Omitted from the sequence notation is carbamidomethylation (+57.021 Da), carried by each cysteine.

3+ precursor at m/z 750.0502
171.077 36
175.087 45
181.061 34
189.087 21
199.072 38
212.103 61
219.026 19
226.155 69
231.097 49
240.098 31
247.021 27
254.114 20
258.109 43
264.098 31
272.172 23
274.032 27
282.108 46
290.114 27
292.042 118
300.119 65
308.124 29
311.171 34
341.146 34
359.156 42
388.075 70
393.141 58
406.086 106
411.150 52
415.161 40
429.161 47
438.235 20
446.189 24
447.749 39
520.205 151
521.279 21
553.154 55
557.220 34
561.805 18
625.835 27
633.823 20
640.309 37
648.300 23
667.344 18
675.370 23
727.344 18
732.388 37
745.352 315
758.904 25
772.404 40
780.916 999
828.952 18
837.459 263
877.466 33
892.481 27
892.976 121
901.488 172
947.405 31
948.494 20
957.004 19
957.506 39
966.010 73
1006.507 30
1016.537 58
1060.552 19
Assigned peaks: 272.17 -> y2 +PR, 447.75 -> y8++, 561.81 -> y10++ +VE, 625.84 -> y11++ +Q, 675.37 -> y12++ +V, 732.39 -> y13++ +N, 780.92 -> y14++ +P, 901.49 -> y16++ +QL, 966.01 -> y17++ +E, 1016.54 -> y18++ +T, 877.47 -> y8-NH3, 1006.51 -> y9-NH3, 772.40 -> y14-NH3++, 828.95 -> y15-NH3++, 892.48 -> y16-H2O++, 892.98 -> y16-NH3++, 957.00 -> y17-H2O++, 199.07 -> b2-H2O, 300.12 -> b3-H2O, 429.16 -> b4-H2O, 557.22 -> b5-H2O, 189.09 -> a2, 212.10 -> internal-PN, 231.10 -> internal-TE, 240.10 -> internal-EQ-H2O, 258.11 -> internal-EQ, 311.17 -> internal-PNV, 341.15 -> internal-TEQ-H2O, 359.16 -> internal-TEQ, 446.19 -> internal-STEQ, 667.34 -> internal-PNVQVE, 957.51 -> y17-H2O++ isotope
Match: ESTEQLPNVQVEGPTPNRPR (near certain)
PTMs: none
Explained intensity: 56%
Cleavages seen: 10 of 19
Protein: Cytokine receptor common subunit beta (Csf2rb, P26955)
Residues: 564-583
Species: Mus musculus
Neutral mass: 2247.129 Da
Order not shown by the fragments: E1-S2, Q5-L6, V11-E12, G13-R18, P19-R20

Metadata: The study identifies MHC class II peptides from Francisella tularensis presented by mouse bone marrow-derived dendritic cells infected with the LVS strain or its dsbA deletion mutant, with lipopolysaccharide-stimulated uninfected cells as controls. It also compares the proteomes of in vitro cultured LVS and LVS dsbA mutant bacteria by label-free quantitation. No enzymatic digestion preceded the measurement of these peptides. Instrument of acquisition: Q Exactive.